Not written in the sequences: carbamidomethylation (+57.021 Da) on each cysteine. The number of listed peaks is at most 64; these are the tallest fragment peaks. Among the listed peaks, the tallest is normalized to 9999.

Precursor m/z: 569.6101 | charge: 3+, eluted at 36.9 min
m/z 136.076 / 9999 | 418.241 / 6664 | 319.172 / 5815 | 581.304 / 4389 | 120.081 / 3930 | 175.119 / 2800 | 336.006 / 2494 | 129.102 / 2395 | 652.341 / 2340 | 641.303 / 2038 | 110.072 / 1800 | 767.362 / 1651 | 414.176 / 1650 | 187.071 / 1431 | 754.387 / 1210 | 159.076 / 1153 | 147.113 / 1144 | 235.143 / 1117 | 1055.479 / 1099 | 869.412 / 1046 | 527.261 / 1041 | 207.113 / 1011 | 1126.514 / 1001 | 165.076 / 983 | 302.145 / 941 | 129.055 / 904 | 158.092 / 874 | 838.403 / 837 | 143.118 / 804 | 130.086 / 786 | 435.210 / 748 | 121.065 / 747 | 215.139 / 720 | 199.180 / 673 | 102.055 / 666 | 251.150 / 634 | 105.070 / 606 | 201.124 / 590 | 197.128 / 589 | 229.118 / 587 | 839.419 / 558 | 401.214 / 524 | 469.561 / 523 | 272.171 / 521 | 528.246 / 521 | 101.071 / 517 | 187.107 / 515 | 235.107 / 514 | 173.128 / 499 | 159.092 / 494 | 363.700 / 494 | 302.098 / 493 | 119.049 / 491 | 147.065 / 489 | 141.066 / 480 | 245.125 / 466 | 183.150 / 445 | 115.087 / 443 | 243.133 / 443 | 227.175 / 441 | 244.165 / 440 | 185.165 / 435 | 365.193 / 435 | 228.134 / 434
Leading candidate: FEHLNIDADAYVGSR
Certainty: very strong, 99%
Molecular formula: C75H111N21O25; Theoretical neutral mass: 1705.8060 Da; Error: +1.4 ppm; Cleavages seen: 11 of 14; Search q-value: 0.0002; Observed mass: 1705.808 Da; Order not shown by the fragments: F1-H3, G13-S14
Assigned peaks: E immonium at 102.055, H immonium at 110.072, F immonium at 120.081, Y immonium at 136.076, y(1)-NH3 at 158.092, int. DA-CO at 159.076, y(1) at 175.119, int. DA at 187.071, int. ID-CO at 201.124, int. AY-CO at 207.113, int. LN at 228.134, int. ID at 229.118, int. AY at 235.107, y(2)-NH3 at 245.125, int. HL at 251.150, int. DAD at 302.098, y(3)-NH3 at 302.145, y(3) at 319.172, int. HLN at 365.193, y(4)-NH3 at 401.214, b(3) at 414.176, y(4) at 418.241, b(7)++ at 435.210, b(4) at 527.261, b(9)++ at 528.246, y(5) at 581.304, b(5) at 641.303, y(6) at 652.341, b(6) at 754.387, y(7) at 767.362, y(8) at 838.403, b(7) at 869.412, b(9) at 1055.479, b(10) at 1126.514

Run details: The sample material stems from Nicotiana benthamiana. The sample: material: leaf GFP affinity capture eluate; extract: GFP-Trap pull-down, in-gel trypsin digest. The digestion used trypsin. Mass spectrometer: Q Exactive.